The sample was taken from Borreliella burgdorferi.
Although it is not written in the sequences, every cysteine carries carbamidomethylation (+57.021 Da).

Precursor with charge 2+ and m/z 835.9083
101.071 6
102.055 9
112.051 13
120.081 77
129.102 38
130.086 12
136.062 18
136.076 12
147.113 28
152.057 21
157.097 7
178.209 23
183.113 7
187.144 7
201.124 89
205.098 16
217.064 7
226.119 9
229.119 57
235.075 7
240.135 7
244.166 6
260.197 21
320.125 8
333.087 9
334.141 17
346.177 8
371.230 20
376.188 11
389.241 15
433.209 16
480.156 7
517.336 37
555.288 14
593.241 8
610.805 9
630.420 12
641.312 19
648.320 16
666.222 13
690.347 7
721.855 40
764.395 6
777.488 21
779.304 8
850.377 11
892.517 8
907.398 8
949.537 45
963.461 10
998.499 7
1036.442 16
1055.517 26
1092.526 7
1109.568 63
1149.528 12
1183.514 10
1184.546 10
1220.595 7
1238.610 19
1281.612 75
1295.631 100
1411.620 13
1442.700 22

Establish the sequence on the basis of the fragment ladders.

Precursor: m/z 835.9083; charge: 2+; neutral mass: 1669.802 Da.

y series read C-terminus first; origin at water plus a proton (19.018):
y1 147.113: +128.095 = K
y2 260.197: +113.084 = L/I
y3 389.241: +129.044 = E
y4 517.336: +128.095 = K
y5 630.420: +113.084 = L/I
y6 777.488: +147.068 = F
y7 892.517: +115.029 = D
y8 949.537: +57.020 = G
y9 1109.568: +160.031 = C(+57.02)
y10 1238.610: +129.042 = E
y11 1295.631: +57.021 = G
y12 1442.700: +147.069 = F
MH+ minus the last y ion: 228.11 = a gap that fits D + L/I, or E + V, or M + P (order open)

The b series is read from the N-terminus and starts from a proton (1.007):
b2 229.119: +228.112 = a gap that fits D + L/I, or E + V, or M + P (order open)
b3 376.188: +147.069 = F
b4 433.209: +57.021 = G
b 779.304: +346.095 = a gap that fits C(+57.02) + W (order open)
b 1411.620: +632.316 = a gap (residues unknown)
Delta mass, final b ion to full peptide (MH+ minus water): 241.18 = a gap that fits K + L/I (order open)

The steps fix (228.112 Da)FGECGDFLKELK, where a mass stands for residues that they leave open. L is written for L/I.

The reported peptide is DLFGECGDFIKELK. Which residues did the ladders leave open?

Gap 228.112 -> DL (228.111)
The peptide's calculated mass is 1669.802 Da.

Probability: 0.99
Explained peaks: 102.055 (immonium E), 120.081 (immonium F), 129.102 (y1-H2O), 130.086 (y1-NH3), 147.113 (y1), 201.124 (a2), 205.098 (internal FG), 229.119 (b2), 260.197 (y2), 320.125 (internal GDF), 333.087 (internal CGD), 334.141 (internal FGE), 371.230 (y3-H2O), 376.188 (b3), 389.241 (y3), 433.209 (b4), 480.156 (internal CGDF), 517.336 (y4), 555.288 (y9^2), 610.805 (y10-H2O^2), 630.420 (y5), 648.320 (y11^2), 721.855 (y12^2), 777.488 (y6), 779.304 (b7), 892.517 (y7), 949.537 (y8), 1109.568 (y9), 1220.595 (y10-H2O), 1238.610 (y10), 1295.631 (y11), 1411.620 (b12), 1442.700 (y12)